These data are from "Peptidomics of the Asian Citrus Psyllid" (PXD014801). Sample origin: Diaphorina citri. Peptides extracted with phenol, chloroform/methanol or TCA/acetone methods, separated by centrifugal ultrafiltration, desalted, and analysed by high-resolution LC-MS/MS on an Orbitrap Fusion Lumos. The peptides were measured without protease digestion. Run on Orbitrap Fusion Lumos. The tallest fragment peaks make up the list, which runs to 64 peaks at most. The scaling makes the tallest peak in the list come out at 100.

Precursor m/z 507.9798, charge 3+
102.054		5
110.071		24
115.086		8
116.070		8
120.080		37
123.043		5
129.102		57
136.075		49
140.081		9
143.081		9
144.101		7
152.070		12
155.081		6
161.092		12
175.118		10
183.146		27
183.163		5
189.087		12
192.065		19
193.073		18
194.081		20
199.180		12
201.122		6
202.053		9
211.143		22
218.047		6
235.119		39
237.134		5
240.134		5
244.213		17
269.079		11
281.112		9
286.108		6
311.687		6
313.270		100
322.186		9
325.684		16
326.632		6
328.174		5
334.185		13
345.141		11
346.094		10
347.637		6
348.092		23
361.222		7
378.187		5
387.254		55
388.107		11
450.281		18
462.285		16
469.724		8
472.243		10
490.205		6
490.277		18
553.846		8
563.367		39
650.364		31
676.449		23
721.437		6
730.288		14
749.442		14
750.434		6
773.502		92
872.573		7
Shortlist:
#1 STVKPHVPLIKFR: near certain
Calculated mass: 1520.9191 Da
Source protein: Uncharacterized protein LOC113468189 (LOC113468189, A0A3Q0IWZ0)
Protein's organism: Diaphorina citri
Precursor neutral mass: 1520.918 Da
Order taken from the database: S1-T2, V3-K4, P5-H6
Peak labels:
- 110.071: imm. H
- 120.080: imm. F
- 161.092: a2
- 175.118: y1
- 189.087: b2
- 322.186: y2
- 325.684: b6 2+
- 334.185: int(PHV)
- 387.254: y6 2+
- 450.281: y3
- 462.285: int(VKPH)
- 553.846: y9 2+
- 563.367: y4
- 650.364: b6
- 676.449: y5
- 773.502: y6
- 872.573: y7